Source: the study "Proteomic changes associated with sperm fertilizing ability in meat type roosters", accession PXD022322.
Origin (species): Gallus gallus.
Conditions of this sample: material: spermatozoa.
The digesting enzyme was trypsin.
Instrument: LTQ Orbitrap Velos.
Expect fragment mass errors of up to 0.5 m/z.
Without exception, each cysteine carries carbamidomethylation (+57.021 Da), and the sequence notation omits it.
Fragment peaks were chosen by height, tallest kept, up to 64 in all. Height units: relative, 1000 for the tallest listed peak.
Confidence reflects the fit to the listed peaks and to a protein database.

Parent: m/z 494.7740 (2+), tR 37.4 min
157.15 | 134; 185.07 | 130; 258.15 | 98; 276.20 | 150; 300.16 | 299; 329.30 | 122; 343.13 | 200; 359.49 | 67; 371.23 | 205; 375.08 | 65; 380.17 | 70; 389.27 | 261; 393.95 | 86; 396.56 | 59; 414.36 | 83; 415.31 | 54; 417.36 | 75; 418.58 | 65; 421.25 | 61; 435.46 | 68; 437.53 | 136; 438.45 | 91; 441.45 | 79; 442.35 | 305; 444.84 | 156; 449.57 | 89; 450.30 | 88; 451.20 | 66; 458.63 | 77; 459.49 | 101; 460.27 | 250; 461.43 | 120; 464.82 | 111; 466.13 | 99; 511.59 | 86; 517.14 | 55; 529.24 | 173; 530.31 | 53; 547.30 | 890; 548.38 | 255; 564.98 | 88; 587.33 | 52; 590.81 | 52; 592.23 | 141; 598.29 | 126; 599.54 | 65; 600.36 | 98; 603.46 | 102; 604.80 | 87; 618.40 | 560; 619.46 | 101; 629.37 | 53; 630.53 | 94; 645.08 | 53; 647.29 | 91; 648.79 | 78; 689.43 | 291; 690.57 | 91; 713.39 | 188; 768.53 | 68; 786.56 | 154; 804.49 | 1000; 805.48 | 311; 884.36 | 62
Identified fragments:
- y2 +TR, 276.20
- y3 +I, 389.27
- y4 +A, 460.27
- y5 +S, 547.30
- y6 +A, 618.40
- y7 +A, 689.43
- y8 +D, 804.49
- y9++ +L, 459.49
- b2 +AL, 185.07
- b3 +D, 300.16
- b4 +A, 371.23
- b5 +A, 442.35
- b6 +S, 529.24
- b7 +A, 600.36
- b8 +I, 713.39
- y2-H2O, 258.15
- a4, 343.13
- a2 or y1-H2O, 157.15
- y5 13C, 548.38
- y6 13C, 619.46
- y7 13C, 690.57
- y8 13C, 805.48
Interpretation: ALDAASAITR (very high)
PTMs: none
Theoretical neutral mass: 987.5349 Da
Share of listed intensity explained: 63%
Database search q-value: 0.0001
Taxon: Gallus gallus
Precursor neutral mass: 987.533 Da
Order not fixed by the main ion series: T9-R10